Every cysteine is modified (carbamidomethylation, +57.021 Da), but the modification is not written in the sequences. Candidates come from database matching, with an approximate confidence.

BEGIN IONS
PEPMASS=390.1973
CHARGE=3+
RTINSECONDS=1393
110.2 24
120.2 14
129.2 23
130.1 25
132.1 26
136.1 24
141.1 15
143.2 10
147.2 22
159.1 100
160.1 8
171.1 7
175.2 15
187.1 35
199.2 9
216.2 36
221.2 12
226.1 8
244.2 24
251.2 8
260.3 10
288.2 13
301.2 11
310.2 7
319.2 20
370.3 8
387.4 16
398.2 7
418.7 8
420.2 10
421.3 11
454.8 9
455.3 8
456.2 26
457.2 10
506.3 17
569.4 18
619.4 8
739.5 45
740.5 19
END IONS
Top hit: DAGWGLLHGDK, 99%
Modified residues: none
Formula: C52H77N15O16
Calculated monoisotopic mass: 1167.5673 Da
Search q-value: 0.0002
Protein: Peptide chain release factor subunit 1 (prf1, A9A1E3)
Location: 159-169
Measured neutral mass: 1167.570 Da
Annotation: {"147.2": "y_1", "319.2": "y_3", "456.2": "y_4", "569.4": "y_5", "739.5": "y_7", "370.3": "y_7++", "187.1": "b_2", "129.2": "y_1-H2O", "130.1": "y_1-NH3", "226.1": "b_3-H2O", "216.2": "a_3", "244.2": "b_3 or b_5++", "110.2": "Imm-H", "159.1": "Imm-W", "457.2": "y_4 isotope", "740.5": "y_7 isotope"}

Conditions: Origin (species): Nitrosopumilus maritimus SCM1. Experimental condition: strain: SCM1; material: whole cells; medium: trace metal clean medium with 1 mM ammonia. The proteins were cleaved with trypsin. The instrument used was Orbitrap Fusion. Low-resolution MS/MS; allow 0.5 m/z on fragment masses.